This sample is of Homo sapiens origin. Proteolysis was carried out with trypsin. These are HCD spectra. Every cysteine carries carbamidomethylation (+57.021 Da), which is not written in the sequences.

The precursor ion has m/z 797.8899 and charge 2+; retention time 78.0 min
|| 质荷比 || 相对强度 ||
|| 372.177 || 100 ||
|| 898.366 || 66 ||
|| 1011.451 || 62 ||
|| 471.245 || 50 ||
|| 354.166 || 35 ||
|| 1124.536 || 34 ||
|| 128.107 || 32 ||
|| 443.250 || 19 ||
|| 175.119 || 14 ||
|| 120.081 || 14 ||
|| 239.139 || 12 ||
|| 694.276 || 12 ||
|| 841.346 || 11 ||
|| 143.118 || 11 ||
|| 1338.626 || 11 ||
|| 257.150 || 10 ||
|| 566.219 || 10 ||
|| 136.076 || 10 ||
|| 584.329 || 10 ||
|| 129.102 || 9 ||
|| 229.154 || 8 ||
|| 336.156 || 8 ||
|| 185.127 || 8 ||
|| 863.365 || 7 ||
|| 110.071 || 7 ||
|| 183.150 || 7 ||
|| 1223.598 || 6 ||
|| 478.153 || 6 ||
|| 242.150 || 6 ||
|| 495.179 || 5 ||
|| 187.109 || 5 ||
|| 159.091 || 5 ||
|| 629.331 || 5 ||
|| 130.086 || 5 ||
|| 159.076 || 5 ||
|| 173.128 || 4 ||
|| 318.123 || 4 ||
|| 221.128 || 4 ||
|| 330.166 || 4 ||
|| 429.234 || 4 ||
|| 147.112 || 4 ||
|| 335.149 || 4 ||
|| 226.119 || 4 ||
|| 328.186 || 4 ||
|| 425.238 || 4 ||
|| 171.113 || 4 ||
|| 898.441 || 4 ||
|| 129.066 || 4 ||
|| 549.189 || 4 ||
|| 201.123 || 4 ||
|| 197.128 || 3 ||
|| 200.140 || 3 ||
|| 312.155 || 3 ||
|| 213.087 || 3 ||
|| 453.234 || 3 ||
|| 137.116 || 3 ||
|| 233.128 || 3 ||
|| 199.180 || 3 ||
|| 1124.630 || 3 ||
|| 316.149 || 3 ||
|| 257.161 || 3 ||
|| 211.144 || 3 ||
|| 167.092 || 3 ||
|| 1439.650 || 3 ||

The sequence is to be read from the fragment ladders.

At charge 2+, a precursor m/z of 797.8899 gives a neutral mass of 1593.765 Da.

y-ion ladder, read starting at the C-terminus, from H2O plus a proton (19.018):
y1 175.119: +156.101 = R
y2 335.149: +160.030 = C(+57.02)
y3 495.179: +160.030 = C(+57.02)
y4 566.219: +71.040 = A
y5 694.276: +128.057 = Q
y6 841.346: +147.070 = F
y7 898.366: +57.020 = G
y8 1011.451: +113.085 = L/I
y9 1124.536: +113.085 = L/I
y10 1223.598: +99.062 = V
y11 1338.626: +115.028 = D
The whole peptide (MH+) lies 256.15 above the last y ion, matching maybe K + Q; order not shown

Here is the b series, read from the N-terminus and starting from a proton (1.007):
b2 257.150: +256.143 = maybe K + Q; order not shown
b3 372.177: +115.027 = D
b4 471.245: +99.068 = V
b5 584.329: +113.084 = L/I

Together the steps give [gap 256.143]DVLLGFQACCR, with each open stretch written as its mass. Each L may be isoleucine.

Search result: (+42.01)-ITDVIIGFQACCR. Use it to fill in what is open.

256.143 = (+42.01)-IT (calculated 256.142)
Peptide mass: 1593.764 Da (calculated).

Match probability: 99%
What each peak is: y1 = 175.119, y2 = 335.149, y3 = 495.179, y4 = 566.219, y5 = 694.276, y6 = 841.346, y7 = 898.366, y8 = 1011.451, y9 = 1124.536, y10 = 1223.598, y11 = 1338.626, b2 = 257.150, b3 = 372.177, b4 = 471.245, b5 = 584.329, y2-NH3 = 318.123, y3-NH3 = 478.153, y4-NH3 = 549.189, b2-H2O = 239.139, b3-H2O = 354.166, b4-H2O = 453.234, a1 = 128.107, a2 = 229.154, a4 = 443.250, int IG-CO = 143.118, int IG = 171.113, int TDV = 316.149, int DVI = 328.186, int TDVI = 429.234, F immonium = 120.081